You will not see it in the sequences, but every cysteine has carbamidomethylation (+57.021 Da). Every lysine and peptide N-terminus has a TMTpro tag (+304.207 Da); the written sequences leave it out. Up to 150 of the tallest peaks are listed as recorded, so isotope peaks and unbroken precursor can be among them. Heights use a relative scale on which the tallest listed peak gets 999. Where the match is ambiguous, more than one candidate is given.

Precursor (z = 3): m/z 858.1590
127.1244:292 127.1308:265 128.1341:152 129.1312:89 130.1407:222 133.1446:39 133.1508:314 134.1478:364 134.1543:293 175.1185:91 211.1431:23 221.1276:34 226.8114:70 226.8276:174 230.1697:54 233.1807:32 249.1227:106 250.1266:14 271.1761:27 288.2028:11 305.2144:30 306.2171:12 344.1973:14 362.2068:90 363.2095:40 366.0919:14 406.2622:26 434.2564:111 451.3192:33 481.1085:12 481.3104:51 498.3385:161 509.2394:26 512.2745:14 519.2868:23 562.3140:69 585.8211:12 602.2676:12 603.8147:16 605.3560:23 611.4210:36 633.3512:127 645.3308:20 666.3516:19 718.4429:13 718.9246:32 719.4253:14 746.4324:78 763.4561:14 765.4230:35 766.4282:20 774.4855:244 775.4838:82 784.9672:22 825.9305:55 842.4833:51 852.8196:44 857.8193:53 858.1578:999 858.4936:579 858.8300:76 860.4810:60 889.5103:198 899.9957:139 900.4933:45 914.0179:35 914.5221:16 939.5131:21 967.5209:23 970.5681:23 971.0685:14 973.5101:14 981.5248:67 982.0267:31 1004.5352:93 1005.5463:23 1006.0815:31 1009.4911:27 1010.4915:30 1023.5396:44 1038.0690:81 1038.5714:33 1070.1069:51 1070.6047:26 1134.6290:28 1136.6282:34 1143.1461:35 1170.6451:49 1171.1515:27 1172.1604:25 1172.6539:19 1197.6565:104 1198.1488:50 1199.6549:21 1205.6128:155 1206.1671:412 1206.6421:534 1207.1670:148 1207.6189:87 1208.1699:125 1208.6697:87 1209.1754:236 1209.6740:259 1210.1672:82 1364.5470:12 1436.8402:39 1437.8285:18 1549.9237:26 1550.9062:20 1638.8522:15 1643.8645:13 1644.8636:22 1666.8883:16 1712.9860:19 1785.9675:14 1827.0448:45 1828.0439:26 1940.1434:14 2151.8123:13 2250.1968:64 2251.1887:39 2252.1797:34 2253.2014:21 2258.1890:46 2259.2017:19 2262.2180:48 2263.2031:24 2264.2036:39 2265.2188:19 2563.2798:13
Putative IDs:
#1 EQAINYLKDDYLPLIR (confidence 99%)
PTMs: only the fixed ones
Chemical formula: C106[13C]14H192N24[15N]4O33
Theoretical neutral mass: 2571.4558 Da
Cleavages seen: 14 of 15
Neutral mass: 2571.455 Da
Fragment matches:
175.1185 y1 +R
288.2028 y2 +I
498.3385 y4 +PL
611.4210 y5 +L
774.4855 y6 +Y
889.5103 y7 +D
1004.5352 y8 +D
1436.8402 y9 +K
718.9246 y9(2+)
1549.9237 y10 +L
1712.9860 y11 +Y
1827.0448 y12 +N
914.0179 y12(2+)
970.5681 y13(2+) +I
1006.0815 y14(2+) +A
1070.1069 y15(2+) +Q
434.2564 b1 +E
562.3140 b2 +Q
633.3512 b3 +A
746.4324 b4 +I
860.4810 b5 +N
1023.5396 b6 +Y
1136.6282 b7 +L
784.9672 b8(2+) +K
842.4833 b9(2+) +D
899.9957 b10(2+) +D
981.5248 b11(2+) +Y
1038.0690 b12(2+) +L
271.1761 y2-NH3
481.3104 y4-NH3
1550.9062 b8-H2O
1134.6290 b14-NH3(2+)
406.2622 a1
605.3560 a3
718.4429 a4
858.1578 precursor(3+)
211.1431 internal LP
305.2144 whole tag
127.1244 reporter ion
127.1308 reporter ion
128.1341 reporter ion
129.1312 reporter ion
130.1407 reporter ion
133.1446 reporter ion
133.1508 reporter ion
134.1478 reporter ion
134.1543 reporter ion
306.2171 whole tag 13C
719.4253 y9(2+) 13C
775.4838 y6 13C
858.4936 precursor(3+) 13C
858.8300 precursor(3+) 13C2
900.4933 b10(2+) 13C
914.5221 y12(2+) 13C
971.0685 y13(2+) 13C
982.0267 b11(2+) 13C
1005.5463 y8 13C
1038.5714 b12(2+) 13C
1070.6047 y15(2+) 13C
1828.0439 y12 13C

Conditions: The peptides come from proteins digested with trypsin. Source instrument: Orbitrap Fusion Lumos.